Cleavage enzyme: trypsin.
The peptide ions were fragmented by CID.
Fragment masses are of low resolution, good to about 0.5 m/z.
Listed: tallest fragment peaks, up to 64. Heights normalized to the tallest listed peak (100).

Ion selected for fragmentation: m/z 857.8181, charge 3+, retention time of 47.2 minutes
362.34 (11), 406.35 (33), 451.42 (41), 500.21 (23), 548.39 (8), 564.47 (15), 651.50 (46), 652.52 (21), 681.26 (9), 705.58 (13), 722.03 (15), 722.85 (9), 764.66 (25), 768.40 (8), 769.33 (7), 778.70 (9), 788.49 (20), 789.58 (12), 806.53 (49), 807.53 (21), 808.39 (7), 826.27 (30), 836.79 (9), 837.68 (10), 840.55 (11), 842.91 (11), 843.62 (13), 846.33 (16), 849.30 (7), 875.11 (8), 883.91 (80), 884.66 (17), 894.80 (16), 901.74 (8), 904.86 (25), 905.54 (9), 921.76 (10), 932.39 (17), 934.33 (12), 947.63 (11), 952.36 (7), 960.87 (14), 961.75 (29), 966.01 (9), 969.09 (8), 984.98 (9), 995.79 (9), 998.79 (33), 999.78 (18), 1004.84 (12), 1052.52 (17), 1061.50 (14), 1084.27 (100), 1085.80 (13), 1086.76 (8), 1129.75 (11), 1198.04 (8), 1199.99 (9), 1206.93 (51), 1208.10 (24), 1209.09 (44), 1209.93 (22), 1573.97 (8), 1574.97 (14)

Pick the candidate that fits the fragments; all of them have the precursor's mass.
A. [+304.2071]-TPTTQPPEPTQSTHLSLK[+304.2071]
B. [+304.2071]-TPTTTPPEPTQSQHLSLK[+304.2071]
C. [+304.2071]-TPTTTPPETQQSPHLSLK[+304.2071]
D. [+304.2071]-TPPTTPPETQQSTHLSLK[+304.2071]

The answer is C, [+304.2071]-TPTTTPPETQQSPHLSLK[+304.2071].

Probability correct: 0.99
Assigned peaks:
406.35 b1
451.42 y1
564.47 y2
651.50 y3
652.52 y3 M+1
705.58 b4
722.03 y10^2
764.66 y4
788.49 b5-18
789.58 b5-18 M+1
806.53 b5
807.53 b5 M+1
883.91 y13^2
884.66 y5-17
901.74 y5
904.86 b14^2
934.33 y14^2
952.36 b15-18^2
984.98 y15^2
995.79 b16-18^2
998.79 y6
999.78 y6 M+1
1004.84 b16^2
1061.50 b17^2
1085.80 y7
1086.76 y7 M+1
1129.75 b8
1573.97 b12